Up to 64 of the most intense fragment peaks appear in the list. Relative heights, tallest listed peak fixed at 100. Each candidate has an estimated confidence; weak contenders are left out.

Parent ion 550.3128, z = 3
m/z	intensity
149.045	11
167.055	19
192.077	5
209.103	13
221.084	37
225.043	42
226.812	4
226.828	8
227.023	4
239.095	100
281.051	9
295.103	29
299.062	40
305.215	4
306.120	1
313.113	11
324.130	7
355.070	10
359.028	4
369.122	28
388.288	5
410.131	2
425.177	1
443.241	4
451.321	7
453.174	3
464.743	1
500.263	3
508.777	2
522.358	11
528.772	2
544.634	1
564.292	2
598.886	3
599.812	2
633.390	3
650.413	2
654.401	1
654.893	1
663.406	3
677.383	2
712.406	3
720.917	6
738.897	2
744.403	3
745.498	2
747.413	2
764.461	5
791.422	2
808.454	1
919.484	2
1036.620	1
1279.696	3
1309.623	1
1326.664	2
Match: AHDEK(tmtpro)NQAK(tmtpro)
Confidence: confident, 99%
Not ruled out: none
Mods: a TMTpro tag on K5 and a TMTpro tag on K9
Error: -1.4 ppm
Order taken from the database: A1-H2
Ion assignments: 451.321 -> y1, 522.358 -> y2, 650.413 -> y3, 764.461 -> y4, 598.886 -> y5++, 663.406 -> y6++, 720.917 -> y7++, 209.103 -> b2, 324.130 -> b3, 453.174 -> b4, 443.241 -> b5++, 500.263 -> b6++, 564.292 -> b7++, 599.812 -> b8++, 633.390 -> y3-NH3, 654.401 -> y6-H2O++, 654.893 -> y6-NH3++, 712.406 -> y7-NH3++, 306.120 -> b3-H2O, 425.177 -> a4, 544.634 -> parent-NH3+++, 305.215 -> tag ion

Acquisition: The digestion used trypsin. Instrument | Orbitrap Fusion Lumos.